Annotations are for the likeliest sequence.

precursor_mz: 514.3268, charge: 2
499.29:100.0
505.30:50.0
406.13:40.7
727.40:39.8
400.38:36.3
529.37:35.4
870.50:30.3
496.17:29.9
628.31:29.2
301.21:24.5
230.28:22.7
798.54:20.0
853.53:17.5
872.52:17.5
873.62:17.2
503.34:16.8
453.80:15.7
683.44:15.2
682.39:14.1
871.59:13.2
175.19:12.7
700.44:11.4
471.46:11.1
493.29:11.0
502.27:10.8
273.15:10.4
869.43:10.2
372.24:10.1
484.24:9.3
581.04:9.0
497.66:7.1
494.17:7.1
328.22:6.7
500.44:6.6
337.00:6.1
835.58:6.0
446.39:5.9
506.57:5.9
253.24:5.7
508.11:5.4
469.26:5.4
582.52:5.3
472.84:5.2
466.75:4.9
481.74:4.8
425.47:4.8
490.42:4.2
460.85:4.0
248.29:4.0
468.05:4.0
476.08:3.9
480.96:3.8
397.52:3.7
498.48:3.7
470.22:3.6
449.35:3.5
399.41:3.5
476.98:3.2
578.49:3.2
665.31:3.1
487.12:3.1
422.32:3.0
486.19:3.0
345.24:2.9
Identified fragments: y1 175.19, a1 273.15, b1 301.21, y2-17 328.22, y2 345.24, a2 372.24, b2 400.38, a3 471.46, b3 499.29, b3 iso1 500.44, prec-18(2+) 505.30, y4 529.37, b4-18 578.49, y5 628.31, b5-18 665.31, b5 683.44, y6 727.40, b6-18 835.58, b6 853.53
Assignment: (tmt)-AVVPSK(ac)R (0.98)
PTMs: a TMT 6/10/11-plex tag on the N-terminus and acetylation on K6; Formula: C43[13C]4H83N12[15N]O12; Calculated monoisotopic mass: 1026.6389 Da; Intensity explained: 50%; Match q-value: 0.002; Observed mass: 1026.639 Da; Stretches of unproven order: P4-S5

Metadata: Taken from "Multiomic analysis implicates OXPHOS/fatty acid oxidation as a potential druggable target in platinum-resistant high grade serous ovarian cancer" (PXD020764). The sample derives from Homo sapiens. Cell lysates digested, acetyl-lysine peptides enriched with an antibody, TMT-10plex labelled with a pooled bridge channel, analysed by LC-MS/MS on an Orbitrap Fusion. The sample: material: cells; health: high grade serous ovarian cancer; extract: acetyl-lysine peptide enrichment (acetylome); multiplexed conditions: cell line pairs (platinum-sensitive and resistant), carboplatin 8 h, 24 h or vehicle, plus bridge channel. The peptides come from proteins digested with trypsin. The fragmentation method was CID, and the measurements were made on Orbitrap Fusion. The fragment scans are low resolution (about ±0.5 m/z).